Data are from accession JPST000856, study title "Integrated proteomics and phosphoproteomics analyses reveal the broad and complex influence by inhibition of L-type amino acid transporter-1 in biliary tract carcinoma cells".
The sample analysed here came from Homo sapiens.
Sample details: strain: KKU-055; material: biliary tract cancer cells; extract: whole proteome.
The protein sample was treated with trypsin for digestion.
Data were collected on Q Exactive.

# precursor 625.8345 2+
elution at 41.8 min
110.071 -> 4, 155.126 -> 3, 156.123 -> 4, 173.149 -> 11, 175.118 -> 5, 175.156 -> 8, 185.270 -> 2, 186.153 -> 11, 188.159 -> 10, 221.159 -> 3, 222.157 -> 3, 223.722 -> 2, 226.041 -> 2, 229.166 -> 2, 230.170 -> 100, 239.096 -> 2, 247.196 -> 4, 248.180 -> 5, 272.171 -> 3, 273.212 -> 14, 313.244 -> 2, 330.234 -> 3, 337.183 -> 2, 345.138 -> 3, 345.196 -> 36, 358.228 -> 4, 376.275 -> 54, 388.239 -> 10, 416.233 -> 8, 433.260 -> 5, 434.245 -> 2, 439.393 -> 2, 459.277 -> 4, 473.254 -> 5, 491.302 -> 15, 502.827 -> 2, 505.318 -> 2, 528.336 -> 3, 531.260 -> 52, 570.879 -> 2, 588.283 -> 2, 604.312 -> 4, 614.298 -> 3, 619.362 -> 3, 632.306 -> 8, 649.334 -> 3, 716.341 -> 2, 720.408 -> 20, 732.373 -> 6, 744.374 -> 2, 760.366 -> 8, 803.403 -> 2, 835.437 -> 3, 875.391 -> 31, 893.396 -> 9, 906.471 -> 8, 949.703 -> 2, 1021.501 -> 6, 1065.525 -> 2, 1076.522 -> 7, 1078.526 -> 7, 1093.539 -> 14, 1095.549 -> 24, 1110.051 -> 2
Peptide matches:
1. [TMT6plex]-DADTQDK[TMT6plex] | secure
Modifications: a TMT 6/10/11-plex tag on the N-terminus and a TMT 6/10/11-plex tag on K7
Calculated monoisotopic mass: 1249.6556 Da
Precursor mass error: -0.9 ppm
Matched intensity: 63%
Backbone bonds with an ion: 6 of 6
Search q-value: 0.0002
Protein: Bifunctional UDP-N-acetylglucosamine 2-epimerase/N-acetylmannosamine kinase (GNE, Q9Y223)
Location: 336-342
Order not shown by the fragments: none
Marked peaks:
110.071 -> 4 = none, 155.126 -> 3 = none, 156.123 -> 4 = none, 173.149 -> 11 = none, 175.118 -> 5 = none, 175.156 -> 8 = none, 185.270 -> 2 = none, 186.153 -> 11 = none, 188.159 -> 10 = none, 221.159 -> 3 = none, 222.157 -> 3 = none, 223.722 -> 2 = none, 226.041 -> 2 = none, 229.166 -> 2 = none, 230.170 -> 100 = intact tag, 239.096 -> 2 = none, 247.196 -> 4 = none, 248.180 -> 5 = none, 272.171 -> 3 = none, 273.212 -> 14 = none, 313.244 -> 2 = none, 330.234 -> 3 = none, 337.183 -> 2 = none, 345.138 -> 3 = internal-DTQ, 345.196 -> 36 = b1, 358.228 -> 4 = none, 376.275 -> 54 = y1, 388.239 -> 10 = a2, 416.233 -> 8 = b2, 433.260 -> 5 = none, 434.245 -> 2 = none, 439.393 -> 2 = none, 459.277 -> 4 = none, 473.254 -> 5 = none, 491.302 -> 15 = y2, 502.827 -> 2 = none, 505.318 -> 2 = none, 528.336 -> 3 = none, 531.260 -> 52 = b3, 570.879 -> 2 = none, 588.283 -> 2 = none, 604.312 -> 4 = a4, 614.298 -> 3 = b4-H2O, 619.362 -> 3 = y3, 632.306 -> 8 = b4, 649.334 -> 3 = none, 716.341 -> 2 = none, 720.408 -> 20 = y4, 732.373 -> 6 = a5, 744.374 -> 2 = none, 760.366 -> 8 = b5, 803.403 -> 2 = none, 835.437 -> 3 = y5, 875.391 -> 31 = b6, 893.396 -> 9 = none, 906.471 -> 8 = y6, 949.703 -> 2 = none, 1021.501 -> 6 = none, 1065.525 -> 2 = none, 1076.522 -> 7 = none, 1078.526 -> 7 = none, 1093.539 -> 14 = none, 1095.549 -> 24 = none, 1110.051 -> 2 = none